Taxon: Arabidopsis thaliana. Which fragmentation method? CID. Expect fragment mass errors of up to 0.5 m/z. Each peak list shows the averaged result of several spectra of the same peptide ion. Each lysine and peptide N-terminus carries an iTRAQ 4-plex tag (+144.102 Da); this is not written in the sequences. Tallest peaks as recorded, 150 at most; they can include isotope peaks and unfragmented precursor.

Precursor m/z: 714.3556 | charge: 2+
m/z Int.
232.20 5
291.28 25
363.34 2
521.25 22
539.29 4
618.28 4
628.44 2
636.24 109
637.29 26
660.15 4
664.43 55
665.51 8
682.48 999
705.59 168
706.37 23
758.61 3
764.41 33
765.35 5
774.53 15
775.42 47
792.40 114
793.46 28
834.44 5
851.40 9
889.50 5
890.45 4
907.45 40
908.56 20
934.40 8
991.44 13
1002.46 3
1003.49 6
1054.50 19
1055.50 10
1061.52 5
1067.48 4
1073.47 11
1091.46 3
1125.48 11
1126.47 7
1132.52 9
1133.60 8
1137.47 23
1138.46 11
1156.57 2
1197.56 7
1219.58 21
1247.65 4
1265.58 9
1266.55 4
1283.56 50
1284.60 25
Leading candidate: SAAM(+15.99)DQSTNAK
Estimated confidence: 0.99
Modifications: oxidation on M4 | Calculated mass: 1426.6966 Da | Bonds covered: 5 of 10 | Protein: Translocase of chloroplast 159, chloroplastic (TOC159, O81283) | Residues: 915-925
Fragment assignments: 291.28 = y(1), 664.43 = y(5), 792.40 = y(6), 907.45 = y(7), 521.25 = b(4), 636.24 = b(5), 764.41 = b(6), 851.40 = b(7), 1137.47 = b(10), 775.42 = y(6)-NH3, 705.59 = p-H2O^2, 637.29 = b(5) iso1, 665.51 = y(5) iso1, 765.35 = b(6) iso1, 793.46 = y(6) iso1, 908.56 = y(7) iso1, 1138.46 = b(10) iso1